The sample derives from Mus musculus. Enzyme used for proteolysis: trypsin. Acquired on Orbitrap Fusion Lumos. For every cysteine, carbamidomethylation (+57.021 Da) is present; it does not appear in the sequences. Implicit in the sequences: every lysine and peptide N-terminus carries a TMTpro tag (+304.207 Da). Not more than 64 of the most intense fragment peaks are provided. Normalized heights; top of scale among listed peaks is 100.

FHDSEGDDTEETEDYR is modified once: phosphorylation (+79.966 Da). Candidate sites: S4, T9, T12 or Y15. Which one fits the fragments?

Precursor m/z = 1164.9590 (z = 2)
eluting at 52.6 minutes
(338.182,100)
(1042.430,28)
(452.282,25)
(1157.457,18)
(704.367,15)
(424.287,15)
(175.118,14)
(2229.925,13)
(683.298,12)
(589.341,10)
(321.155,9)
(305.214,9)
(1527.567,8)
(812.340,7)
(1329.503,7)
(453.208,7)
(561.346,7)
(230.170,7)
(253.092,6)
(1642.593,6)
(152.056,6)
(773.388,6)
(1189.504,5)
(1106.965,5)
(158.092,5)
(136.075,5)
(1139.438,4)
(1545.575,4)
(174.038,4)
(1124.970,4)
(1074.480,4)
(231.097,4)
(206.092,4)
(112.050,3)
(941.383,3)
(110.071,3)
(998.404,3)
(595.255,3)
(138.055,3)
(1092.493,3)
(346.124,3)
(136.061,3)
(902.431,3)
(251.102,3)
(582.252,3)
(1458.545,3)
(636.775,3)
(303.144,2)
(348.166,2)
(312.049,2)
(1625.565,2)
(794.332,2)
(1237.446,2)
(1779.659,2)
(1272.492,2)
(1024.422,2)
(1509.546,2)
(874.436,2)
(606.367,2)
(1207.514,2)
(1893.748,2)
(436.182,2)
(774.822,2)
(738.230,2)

Putting the modification on S4 matches y(8) at 1042.430, y(9) at 1157.457 and y(11) at 1329.503; putting it on T9 does not. A fit to y(5) at 683.298, y(8) at 1042.430 and y(9) at 1157.457 is obtained with S4 and not with T12. Agreement with y(2) at 338.182, y(8) at 1042.430 and y(9) at 1157.457 is found for S4 but not for Y15. Result: site S4, FHDS[+79.9663]EGDDTEETEDYR.

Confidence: almost certain, 99%
Peak labels:
ion	m/z
imm. H	110.071
imm. Y	136.075
y(1)-NH3	158.092
y(1)	175.118
int TE	231.097
int HD	253.092
intact tag	305.214
y(2)-NH3	321.155
y(2)	338.182
int DTE	346.124
a(1)	424.287
y(3)-NH3	436.182
b(1)	452.282
y(3)	453.208
a(2)	561.346
y(4)	582.252
b(2)	589.341
b(8)-H3PO4^2	595.255
y(5)	683.298
b(3)	704.367
b(4)-H3PO4	773.388
b(11)-H3PO4^2	774.822
y(6)-H2O	794.332
y(6)	812.340
b(5)-H3PO4	902.431
y(7)	941.383
y(8)-H2O	1024.422
y(8)	1042.430
b(7)-H3PO4	1074.480
y(9)-H2O	1139.438
y(9)	1157.457
b(8)-H3PO4	1189.504
y(10)	1272.492
y(11)	1329.503
y(12)	1458.545
y(13)-H3PO4	1527.567
y(14)-H3PO4	1642.593
y(15)-H3PO4	1779.659
b(14)-H3PO4	1893.748